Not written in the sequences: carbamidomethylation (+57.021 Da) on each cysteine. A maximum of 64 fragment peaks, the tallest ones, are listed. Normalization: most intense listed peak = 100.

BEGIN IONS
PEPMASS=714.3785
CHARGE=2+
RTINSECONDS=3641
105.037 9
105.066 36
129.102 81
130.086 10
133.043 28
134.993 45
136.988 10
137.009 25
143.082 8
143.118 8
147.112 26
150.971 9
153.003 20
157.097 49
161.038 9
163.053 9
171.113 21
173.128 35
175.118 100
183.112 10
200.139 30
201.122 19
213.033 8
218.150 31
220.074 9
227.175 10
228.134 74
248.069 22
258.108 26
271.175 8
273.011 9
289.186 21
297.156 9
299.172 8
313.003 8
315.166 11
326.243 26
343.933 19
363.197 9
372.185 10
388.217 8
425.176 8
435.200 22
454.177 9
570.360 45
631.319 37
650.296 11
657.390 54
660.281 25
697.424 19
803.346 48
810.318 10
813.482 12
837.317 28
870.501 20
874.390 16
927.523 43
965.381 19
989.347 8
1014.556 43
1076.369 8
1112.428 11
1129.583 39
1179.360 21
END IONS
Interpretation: GVAADSGGGVSPALAAK (0.99)
Chemical formula: C60H102N18O22 | Matched intensity: 46% | Bond coverage: 12 of 16 | Source protein: Formin-2 (FMN2, A0A5F7ZP55) | Position in protein: 655-671 | Neutral mass: 1426.742 Da
Assigned peaks:
129.102	a2+
130.086	y1-NH3+
143.082	int. AA
143.118	int. VA-CO
147.112	y1+
157.097	b2+
171.113	int. VA
200.139	a3+
201.122	y2-NH3+
218.150	y2+
228.134	b3+
258.108	int. AAD
271.175	y3-H2O+
289.186	y3+
299.172	b4+
570.360	y6+
657.390	y7+
813.482	y9+
870.501	y10+
927.523	y11+
1014.556	y12+
1129.583	y13+

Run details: The study covers Macaca mulatta and Rattus norvegicus. Sample details: material: dorsolateral prefrontal cortex; time: 19.5 years of age; age group: aged, low tau phosphorylation; extract: heat-stable fraction, total lysate (unenriched). The digest was prepared with trypsin. Acquisition was done on Q Exactive.